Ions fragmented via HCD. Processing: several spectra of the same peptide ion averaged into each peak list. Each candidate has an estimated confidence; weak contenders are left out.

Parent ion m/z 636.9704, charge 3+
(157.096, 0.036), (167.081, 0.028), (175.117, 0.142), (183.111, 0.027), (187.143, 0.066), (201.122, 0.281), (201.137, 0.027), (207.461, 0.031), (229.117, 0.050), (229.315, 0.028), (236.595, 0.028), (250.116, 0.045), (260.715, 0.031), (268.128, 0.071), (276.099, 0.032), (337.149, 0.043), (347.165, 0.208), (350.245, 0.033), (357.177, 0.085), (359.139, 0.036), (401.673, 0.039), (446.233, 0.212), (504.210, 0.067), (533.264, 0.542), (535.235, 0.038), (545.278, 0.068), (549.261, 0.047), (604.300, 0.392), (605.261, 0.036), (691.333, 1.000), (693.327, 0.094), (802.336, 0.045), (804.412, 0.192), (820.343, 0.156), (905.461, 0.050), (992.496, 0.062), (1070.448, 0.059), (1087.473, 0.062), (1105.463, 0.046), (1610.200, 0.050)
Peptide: DIQM[+15.9949]TQSPSTLSASVGDR (confidence 99%)
PTMs: oxidation on M4
Calculated mass: 1907.8895 Da
Intensity explained: 82%
Order taken from the database: D1-I2, Q6-S7, G16-D17
Peak identities: y_1+ at 175.117 | y_3+ at 347.165 | y_4+ at 446.233 | y_5+ at 533.264 | y_6+ at 604.300 | y_7+ at 691.333 | y_8+ at 804.412 | y_9+ at 905.461 | y_10+ at 992.496 | y_11++ at 545.278 | b_2+ at 229.117 | b_3+ at 357.177 | b_4+ at 504.210 | b_5+ at 605.261 | b_7+ at 820.343 | b_10+ at 1105.463 | b_7-H2O+ at 802.336 | b_10-H2O+ at 1087.473 | a_2+ at 201.122 | int VG at 157.096 | int QM[+15.9949] at 276.099